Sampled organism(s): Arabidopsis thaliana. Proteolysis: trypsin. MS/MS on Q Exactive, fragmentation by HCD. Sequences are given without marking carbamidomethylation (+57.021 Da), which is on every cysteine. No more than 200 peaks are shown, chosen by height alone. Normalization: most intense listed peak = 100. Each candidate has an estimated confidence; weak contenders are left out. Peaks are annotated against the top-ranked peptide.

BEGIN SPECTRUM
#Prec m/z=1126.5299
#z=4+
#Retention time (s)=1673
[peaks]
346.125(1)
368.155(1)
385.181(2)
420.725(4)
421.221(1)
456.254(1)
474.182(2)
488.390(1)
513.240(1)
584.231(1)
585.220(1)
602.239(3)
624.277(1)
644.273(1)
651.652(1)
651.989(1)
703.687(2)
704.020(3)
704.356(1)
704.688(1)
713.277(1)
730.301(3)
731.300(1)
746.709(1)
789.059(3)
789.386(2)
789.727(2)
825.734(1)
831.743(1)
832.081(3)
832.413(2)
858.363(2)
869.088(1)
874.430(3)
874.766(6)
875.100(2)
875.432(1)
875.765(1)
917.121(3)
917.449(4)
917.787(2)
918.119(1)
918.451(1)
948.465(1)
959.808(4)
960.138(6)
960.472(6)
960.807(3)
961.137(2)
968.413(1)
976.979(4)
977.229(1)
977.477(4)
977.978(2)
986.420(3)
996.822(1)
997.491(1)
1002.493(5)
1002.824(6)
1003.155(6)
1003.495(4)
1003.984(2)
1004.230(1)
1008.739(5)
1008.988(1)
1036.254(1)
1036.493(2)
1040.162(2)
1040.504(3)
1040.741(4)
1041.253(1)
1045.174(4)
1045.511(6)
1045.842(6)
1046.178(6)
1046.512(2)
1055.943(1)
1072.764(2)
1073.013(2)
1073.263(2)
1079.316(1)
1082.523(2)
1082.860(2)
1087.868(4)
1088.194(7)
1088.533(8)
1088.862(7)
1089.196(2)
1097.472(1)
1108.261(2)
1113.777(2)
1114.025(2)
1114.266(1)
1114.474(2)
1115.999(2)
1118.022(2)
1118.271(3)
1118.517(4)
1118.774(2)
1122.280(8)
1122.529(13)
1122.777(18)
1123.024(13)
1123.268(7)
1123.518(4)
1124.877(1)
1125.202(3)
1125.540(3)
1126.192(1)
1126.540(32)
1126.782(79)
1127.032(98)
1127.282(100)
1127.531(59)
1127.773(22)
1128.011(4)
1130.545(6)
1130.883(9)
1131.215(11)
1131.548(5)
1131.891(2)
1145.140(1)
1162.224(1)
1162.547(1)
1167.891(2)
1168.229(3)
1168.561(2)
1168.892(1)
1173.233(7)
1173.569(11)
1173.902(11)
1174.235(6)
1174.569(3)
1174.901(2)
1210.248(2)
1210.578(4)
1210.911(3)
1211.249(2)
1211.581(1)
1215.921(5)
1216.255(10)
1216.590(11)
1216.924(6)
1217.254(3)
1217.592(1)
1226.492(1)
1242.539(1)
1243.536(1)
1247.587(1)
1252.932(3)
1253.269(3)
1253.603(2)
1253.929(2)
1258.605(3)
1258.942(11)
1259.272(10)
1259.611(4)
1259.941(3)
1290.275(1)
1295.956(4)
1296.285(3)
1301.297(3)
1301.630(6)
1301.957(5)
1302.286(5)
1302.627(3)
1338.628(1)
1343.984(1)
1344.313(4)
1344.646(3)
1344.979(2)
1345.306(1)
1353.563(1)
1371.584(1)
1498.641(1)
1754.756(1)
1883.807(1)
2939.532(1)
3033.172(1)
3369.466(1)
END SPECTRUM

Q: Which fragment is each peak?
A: b3 at 346.125, int(QQQ) at 385.181, y7^2 at 420.725, y4 at 456.254, b4 at 474.182, int(QQQQ) at 513.240, b5-H2O at 584.231, b5-NH3 at 585.220, b5 at 602.239, y19^3 at 651.652, y19^3+i at 651.989, y20^3 at 703.687, y20^3+i at 704.020, y20^3+2i at 704.356, y20^3+3i at 704.688, b6-NH3 at 713.277, b6 at 730.301, b6+i at 731.300, y22^3 at 789.059, y23^3 at 831.743, y23^3+i at 832.081, y23^3+2i at 832.413, b7 at 858.363, y24^3 at 874.430, y24^3+i at 874.766, y24^3+2i at 875.100, y24^3+3i at 875.432, y25^3 at 917.121, y25^3+i at 917.449, y25^3+2i at 917.787, y25^3+3i at 918.119, y26^3 at 959.808, y26^3+i at 960.138, y26^3+2i at 960.472, y26^3+3i at 960.807, b8-H2O at 968.413, y19^2 at 976.979, y19^2+i at 977.477, y19^2+2i at 977.978, b8 at 986.420, y27^3 at 1002.493, y27^3+i at 1002.824, y27^3+2i at 1003.155, y27^3+3i at 1003.495, y28^3 at 1045.174, y28^3+i at 1045.511, y28^3+2i at 1045.842, y28^3+3i at 1046.178, y29^3 at 1087.868, y29^3+i at 1088.194, y29^3+2i at 1088.533, y29^3+3i at 1088.862, b9 at 1114.474, precursor-NH3^4 at 1122.280, precursor-NH3^4+i at 1122.529, precursor-NH3^4+2i at 1122.777, precursor-NH3^4+3i at 1123.024, y30^3 at 1130.545, y30^3+i at 1130.883, y30^3+2i at 1131.215, y30^3+3i at 1131.548, y31^3 at 1173.233, y31^3+i at 1173.569, y31^3+2i at 1173.902, y31^3+3i at 1174.235, y32^3 at 1215.921, y32^3+i at 1216.255, y32^3+2i at 1216.590, y32^3+3i at 1216.924, b10 at 1242.539, b10+i at 1243.536, y33^3 at 1258.605, y33^3+i at 1258.942, y33^3+2i at 1259.272, y33^3+3i at 1259.611, y34^3 at 1301.297, y34^3+i at 1301.630, y34^3+2i at 1301.957, y34^3+3i at 1302.286, y35^3 at 1343.984, y35^3+i at 1344.313, y35^3+2i at 1344.646, y35^3+3i at 1344.979, b11-NH3 at 1353.563, b12 at 1498.641, b14 at 1754.756

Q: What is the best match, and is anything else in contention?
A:
1) SEEQQQQQQQQQQQQQQQQRPPPSSTSSSVADNNRPPSR 99%

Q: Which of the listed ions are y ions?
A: y4, y7, y19, y20, y22, y23, y24, y25, y26, y27, y28, y29, y30, y31, y32, y33, y34 and y35.

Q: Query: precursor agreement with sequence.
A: Since the calculated m/z is 1126.5299, the error works out to 0.0 ppm.

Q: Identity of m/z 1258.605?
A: The ion at m/z 1258.605 is y33^3, corresponding to the last 33 residues (QQQQQQQQQQQQQRPPPSSTSSSVADNNRPPSR), charge 3+.